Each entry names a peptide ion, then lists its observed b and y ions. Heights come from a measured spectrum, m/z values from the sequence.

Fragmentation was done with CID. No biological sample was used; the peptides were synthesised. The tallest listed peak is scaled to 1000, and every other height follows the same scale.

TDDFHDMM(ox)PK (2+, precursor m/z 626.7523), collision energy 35
217.082 = 38 b(2)
244.166 = 227 y(2)
319.138 = 11 y(5)++
332.109 = 260 b(3)
366.135 = 10 b(6)++
387.667 = 261 y(6)++
391.201 = 96 y(3)
461.202 = 339 y(7)++
479.177 = 65 b(4)
518.715 = 1000 y(8)++
522.241 = 462 y(4)
553.700 = 52 b(9)++
576.228 = 176 y(9)++
616.236 = 189 b(5)
637.268 = 325 y(5)
731.263 = 364 b(6)
774.327 = 517 y(6)
862.304 = 126 b(7)
921.396 = 122 y(7)
1009.339 = 343 b(8)
1036.423 = 89 y(8)
1106.392 = 32 b(9)
1151.450 = 6 y(9)

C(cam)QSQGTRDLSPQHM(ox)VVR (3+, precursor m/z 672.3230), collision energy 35
274.187 = 57 y(2)
289.096 = 136 b(2)
329.179 = 86 y(5)++
373.256 = 116 y(3)
376.129 = 53 b(3)
393.208 = 29 y(6)++
409.682 = 314 b(7)++
441.734 = 954 y(7)++
467.196 = 144 b(8)++
485.250 = 179 y(8)++
504.187 = 103 b(4)
520.291 = 159 y(4)
523.738 = 90 b(9)++
541.792 = 480 y(9)++
561.209 = 45 b(5)
567.254 = 221 b(10)++
599.306 = 266 y(10)++
657.350 = 491 y(5)
677.356 = 45 y(11)++
748.339 = 119 b(13)++
756.391 = 362 y(13)++
785.409 = 273 y(6)
818.357 = 160 b(7)
820.420 = 123 y(14)++
821.857 = 92 b(14)++
863.936 = 1000 y(15)++
871.391 = 100 b(15)++
882.461 = 467 y(7)
920.925 = 286 b(16)++
927.966 = 45 y(16)++
933.384 = 544 b(8)
969.493 = 155 y(8)
1046.468 = 72 b(9)
1082.578 = 146 y(9)
1133.500 = 382 b(10)
1197.604 = 136 y(10)
1230.553 = 21 b(11)
1358.612 = 19 b(12)

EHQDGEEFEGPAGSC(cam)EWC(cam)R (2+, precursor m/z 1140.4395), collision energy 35
335.150 = 8 y(2)
395.167 = 26 b(3)
510.194 = 54 b(4)
521.229 = 88 y(3)
567.216 = 11 b(5)
590.237 = 6 y(10)++
628.247 = 9 b(11)++
650.271 = 58 y(4)
654.758 = 6 y(11)++
663.765 = 3 b(12)++
692.276 = 22 b(13)++
696.258 = 57 b(6)
728.293 = 12 y(12)++
792.814 = 9 y(13)++
810.302 = 86 y(5)
825.301 = 87 b(7)
857.335 = 2 y(14)++
880.329 = 23 b(16)++
885.846 = 19 y(15)++
897.334 = 113 y(6)
954.356 = 521 y(7)
972.369 = 73 b(8)
973.368 = 28 b(17)++
1025.393 = 40 y(8)
1101.412 = 363 b(9)
1158.433 = 64 b(10)
1179.467 = 1000 y(10)
1308.510 = 419 y(11)
1326.523 = 111 b(12)
1383.545 = 41 b(13)
1455.578 = 339 y(12)
1470.577 = 27 b(14)
1584.621 = 119 y(13)
1630.607 = 16 b(15)
1713.663 = 17 y(14)
1759.650 = 25 b(16)
1770.685 = 250 y(15)
1885.712 = 116 y(16)
1945.729 = 10 b(17)

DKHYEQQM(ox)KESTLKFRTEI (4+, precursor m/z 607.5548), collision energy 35
182.089 = 1 b(4)+++
191.098 = 7 b(3)++
225.103 = 5 b(5)+++
244.129 = 231 b(2)
261.145 = 15 y(2)
265.157 = 25 y(6)+++
267.789 = 16 b(6)+++
310.475 = 27 b(7)+++
333.184 = 19 y(5)++
336.534 = 64 y(8)+++
337.151 = 21 b(5)++
359.487 = 21 b(8)+++
362.192 = 24 y(3)
381.188 = 82 b(3)
397.232 = 132 y(6)++
401.180 = 54 b(6)++
402.185 = 45 b(9)+++
408.559 = 52 y(10)+++
445.200 = 48 b(10)+++
451.258 = 66 y(11)+++
453.774 = 89 y(7)++
465.209 = 42 b(7)++
500.269 = 153 y(12)+++
504.298 = 77 y(8)++
507.893 = 74 b(12)+++
518.293 = 183 y(4)
538.727 = 202 b(8)++
544.251 = 164 b(4)
545.587 = 138 b(13)+++
547.814 = 1000 y(9)++
585.642 = 705 y(14)+++
588.286 = 300 b(14)+++
612.335 = 32 y(10)++
628.656 = 71 y(15)+++
637.309 = 54 b(15)+++
665.362 = 799 y(5)
667.296 = 283 b(10)++
673.294 = 211 b(5)
676.383 = 392 y(11)++
683.010 = 570 y(16)+++
689.342 = 104 b(16)+++
710.812 = 171 b(11)++
723.025 = 436 b(17)+++
749.900 = 204 y(12)++
761.336 = 171 b(12)++
766.039 = 331 b(18)+++
771.395 = 59 y(18)+++
793.457 = 362 y(6)
801.353 = 86 b(6)
813.930 = 83 y(13)++
817.878 = 162 b(13)++
877.959 = 26 y(14)++
881.925 = 49 b(14)++
906.541 = 67 y(7)
929.411 = 25 b(7)
942.480 = 146 y(15)++
955.459 = 36 b(15)++
1007.588 = 16 y(8)
1024.012 = 42 y(16)++
1033.510 = 9 b(16)++
1076.447 = 13 b(8)
1092.541 = 6 y(17)++
1094.620 = 27 y(9)
1156.589 = 1 y(18)++
1204.542 = 2 b(9)
1223.663 = 13 y(10)
1351.758 = 2 y(11)

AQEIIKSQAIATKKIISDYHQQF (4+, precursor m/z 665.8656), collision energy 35
200.103 = 76 b(2)
280.135 = 7 y(4)++
294.145 = 59 y(2)
329.146 = 105 b(3)
342.208 = 13 b(6)++
385.724 = 7 b(7)++
419.180 = 5 y(6)++
422.203 = 42 y(3)
442.230 = 91 b(4)
461.605 = 15 b(13)+++
469.586 = 27 y(11)+++
485.272 = 66 b(9)++
503.268 = 25 y(12)+++
504.303 = 43 b(14)+++
519.238 = 35 y(8)++
526.947 = 109 y(13)+++
541.814 = 59 b(10)++
541.998 = 40 b(15)+++
555.314 = 135 b(5)
559.262 = 59 y(4)
564.642 = 115 y(14)+++
575.780 = 64 y(9)++
577.332 = 43 b(11)++
588.321 = 610 y(15)+++
608.703 = 79 b(17)+++
627.856 = 79 b(12)++
639.828 = 109 y(10)++
683.409 = 35 b(6)
691.904 = 78 b(13)++
701.400 = 9 b(19)+++
702.716 = 111 y(18)+++
722.326 = 277 y(5)
740.411 = 411 y(19)+++
754.399 = 122 y(12)++
755.951 = 85 b(14)++
770.441 = 123 b(7)
789.773 = 939 b(21)+++
789.917 = 939 y(13)++
812.493 = 110 b(15)++
846.459 = 161 y(14)++
881.978 = 1000 y(15)++
898.499 = 55 b(8)
912.551 = 19 b(17)++
924.385 = 140 y(7)
946.007 = 23 y(16)++
969.536 = 88 b(9)
989.523 = 99 y(17)++
1037.469 = 109 y(8)
1051.596 = 37 b(19)++
1053.571 = 34 y(18)++
1082.620 = 10 b(10)
1110.113 = 23 y(19)++
1150.553 = 44 y(9)
1153.658 = 5 b(11)
1166.655 = 20 y(20)++
1254.705 = 2 b(12)
1278.648 = 7 y(10)

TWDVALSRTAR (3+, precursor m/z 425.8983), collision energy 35
175.119 = 2 y(1)
246.156 = 1 y(2)
252.156 = 1 y(4)++
288.134 = 154 b(2)
295.672 = 6 y(5)++
347.204 = 3 y(3)
352.214 = 11 y(6)++
387.733 = 39 y(7)++
403.161 = 20 b(3)
437.267 = 64 y(8)++
465.246 = 2 b(8)++
494.780 = 1000 y(9)++
502.230 = 4 b(4)
503.305 = 2 y(4)
515.769 = 1 b(9)++
551.288 = 1 b(10)++
573.267 = 3 b(5)
587.820 = 57 y(10)++
686.351 = 1 b(6)
703.421 = 1 y(6)
773.383 = 1 b(7)
774.458 = 1 y(7)
988.553 = 1 y(9)

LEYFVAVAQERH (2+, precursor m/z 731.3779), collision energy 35
243.134 = 78 b(2)
312.178 = 102 y(2)
406.197 = 205 b(3)
441.220 = 107 y(3)
455.249 = 20 y(8)++
528.783 = 97 y(9)++
553.266 = 100 b(4)
569.279 = 310 y(4)
610.315 = 536 y(10)++
640.316 = 846 y(5)
652.334 = 183 b(5)
653.843 = 66 b(11)++
674.836 = 49 y(11)++
723.371 = 128 b(6)
739.385 = 353 y(6)
810.422 = 1000 y(7)
822.440 = 185 b(7)
893.477 = 133 b(8)
909.490 = 406 y(8)
1021.535 = 21 b(9)
1056.558 = 153 y(9)
1150.578 = 71 b(10)
1219.622 = 74 y(10)
1306.679 = 449 b(11)

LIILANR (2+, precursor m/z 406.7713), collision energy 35
175.119 = 5 y(1)
227.175 = 402 b(2)
237.145 = 5 y(4)++
289.162 = 30 y(2)
293.687 = 69 y(5)++
340.259 = 145 b(3)
350.229 = 8 y(6)++
360.199 = 170 y(3)
453.344 = 87 b(4)
473.283 = 236 y(4)
524.381 = 23 b(5)
586.367 = 1000 y(5)
638.424 = 4 b(6)
699.451 = 10 y(6)